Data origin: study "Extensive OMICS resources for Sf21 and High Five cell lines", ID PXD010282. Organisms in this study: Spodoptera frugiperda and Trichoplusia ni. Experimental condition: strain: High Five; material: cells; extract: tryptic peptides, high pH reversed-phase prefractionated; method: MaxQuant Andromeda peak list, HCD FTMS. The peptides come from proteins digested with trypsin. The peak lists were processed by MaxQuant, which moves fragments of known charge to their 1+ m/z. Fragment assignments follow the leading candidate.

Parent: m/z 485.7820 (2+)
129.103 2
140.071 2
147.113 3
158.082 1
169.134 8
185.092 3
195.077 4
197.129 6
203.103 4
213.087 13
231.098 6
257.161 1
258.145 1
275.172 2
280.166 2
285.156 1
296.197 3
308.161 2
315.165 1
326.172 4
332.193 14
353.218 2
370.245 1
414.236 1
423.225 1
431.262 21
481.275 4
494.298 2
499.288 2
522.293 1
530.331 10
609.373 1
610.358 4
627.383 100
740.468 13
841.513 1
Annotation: 147.113 is y1 +K, 275.172 is y2 +Q, 332.193 is y3 +G, 431.262 is y4 +V, 530.331 is y5 +V, 627.383 is y6 +P, 740.468 is y7 +L, 841.513 is y8 +T, 231.098 is b2 +ET, 129.103 is y1-H2O, 257.161 is y2-H2O, 258.145 is y2-NH3, 315.165 is y3-NH3, 414.236 is y4-NH3, 610.358 is y6-NH3, 213.087 is b2-H2O, 326.172 is b3-H2O, 423.225 is b4-H2O, 522.293 is b5-H2O, 203.103 is a2, 169.134 is int. PV-CO, 197.129 is int. PV, 285.156 is int. VGQ, 296.197 is int. PVV, 353.218 is int. PVVG, 481.275 is int. PVVGQ
Ranked matches:
1. ETLPVVGQK, probability 99%
Mods: none
Calculated mass: 969.5495 Da
Precursor error: -0.1 ppm
Matched intensity: 92%
Precursor neutral mass: 969.549 Da
Residues the ladder does not order: none